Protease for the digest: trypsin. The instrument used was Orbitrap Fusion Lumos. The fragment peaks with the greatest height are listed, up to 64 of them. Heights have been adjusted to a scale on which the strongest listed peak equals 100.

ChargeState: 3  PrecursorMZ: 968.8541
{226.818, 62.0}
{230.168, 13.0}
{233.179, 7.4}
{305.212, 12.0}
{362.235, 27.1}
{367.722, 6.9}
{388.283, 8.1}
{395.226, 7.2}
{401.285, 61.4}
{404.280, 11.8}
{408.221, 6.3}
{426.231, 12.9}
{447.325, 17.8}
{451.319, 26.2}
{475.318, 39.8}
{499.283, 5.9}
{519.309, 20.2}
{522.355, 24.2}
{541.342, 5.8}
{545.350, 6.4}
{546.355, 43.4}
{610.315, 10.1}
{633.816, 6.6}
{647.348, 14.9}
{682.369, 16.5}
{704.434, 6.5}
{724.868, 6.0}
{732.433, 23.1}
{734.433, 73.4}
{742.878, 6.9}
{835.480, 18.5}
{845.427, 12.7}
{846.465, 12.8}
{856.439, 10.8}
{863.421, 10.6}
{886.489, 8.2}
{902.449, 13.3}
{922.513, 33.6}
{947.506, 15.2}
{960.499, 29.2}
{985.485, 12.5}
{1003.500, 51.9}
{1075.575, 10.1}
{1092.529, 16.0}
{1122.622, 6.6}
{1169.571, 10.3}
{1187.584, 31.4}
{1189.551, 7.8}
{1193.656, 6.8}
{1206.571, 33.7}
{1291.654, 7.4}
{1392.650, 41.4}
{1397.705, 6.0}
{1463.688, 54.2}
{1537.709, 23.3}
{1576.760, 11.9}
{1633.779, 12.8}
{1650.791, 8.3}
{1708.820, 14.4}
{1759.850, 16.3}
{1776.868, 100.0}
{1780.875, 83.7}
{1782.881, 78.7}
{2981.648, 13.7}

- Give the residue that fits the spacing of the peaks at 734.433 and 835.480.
  Spacing 101.047 -> threonine (T), residue mass 101.048.

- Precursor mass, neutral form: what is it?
  2903.540 Da, obtained as 3 × (m/z − 1.00728).

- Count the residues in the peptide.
  22 residues in total.

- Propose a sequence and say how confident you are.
  (+304.21)-VN(+0.98)YYGTPSPLSQVASISTPDAK(+304.21), probability 0.99

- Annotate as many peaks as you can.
  451.319	y1 +K(+304.21)
522.355	y2 +A
734.433	y4 +PD
367.722	y4^2
835.480	y5 +T
922.513	y6 +S
1122.622	y8 +SI
1193.656	y9 +A
404.280	b1 +(+304.21)-V
519.309	b2 +N(+0.98)
682.369	b3 +Y
845.427	b4 +Y
902.449	b5 +G
1003.500	b6 +T
1187.584	b8 +PS
1397.705	b10 +PL
1782.881	b14
985.485	b6-H2O
1169.571	b8-H2O
395.226	internal-PSPL
426.231	internal-PLSQ
610.315	internal-PSPLSQ
305.212	tag ion

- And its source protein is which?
  Ribosome-recycling factor (frr, P61302), residues 43 to 64.